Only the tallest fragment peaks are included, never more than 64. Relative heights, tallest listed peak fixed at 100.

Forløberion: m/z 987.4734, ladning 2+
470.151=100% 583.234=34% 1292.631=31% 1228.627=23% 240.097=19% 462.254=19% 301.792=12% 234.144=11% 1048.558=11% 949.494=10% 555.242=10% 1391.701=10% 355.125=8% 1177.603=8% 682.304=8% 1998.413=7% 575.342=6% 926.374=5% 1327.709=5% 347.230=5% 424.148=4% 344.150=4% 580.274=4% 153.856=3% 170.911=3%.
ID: [-17.0265]-QQDDLVDEVNM[+15.9949]ILDISK
Assignment confidence: 99%
Runners-up: none
Share of listed intensity explained: 83%
Backbone bonds with an ion: 12 of 16
Protein match: RBR-type E3 ubiquitin transferase (SMACR_05909, A0A8S8ZU33)
Neutral mass: 1972.932 Da
Assignments: 234.144 -> y(2), 347.230 -> y(3), 462.254 -> y(4), 575.342 -> y(5), 949.494 -> y(8), 1048.558 -> y(9), 1177.603 -> y(10), 1292.631 -> y(11), 1391.701 -> y(12), 240.097 -> b(2), 355.125 -> b(3), 470.151 -> b(4), 583.234 -> b(5), 682.304 -> b(6), 926.374 -> b(8), 1327.709 -> y(12)-CH4SO, 555.242 -> a(5)

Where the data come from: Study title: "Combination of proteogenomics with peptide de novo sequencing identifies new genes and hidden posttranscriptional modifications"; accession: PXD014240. The biological source of the sample is Sordaria macrospora. Recorded for this sample: strain: R19027 (wild type); genotype: wild type; genome: PRJNA391581; material: mycelium; time: 7 days; medium: BMM liquid medium; method: trypsin digestion, pH 8. Digestion was done with trypsin.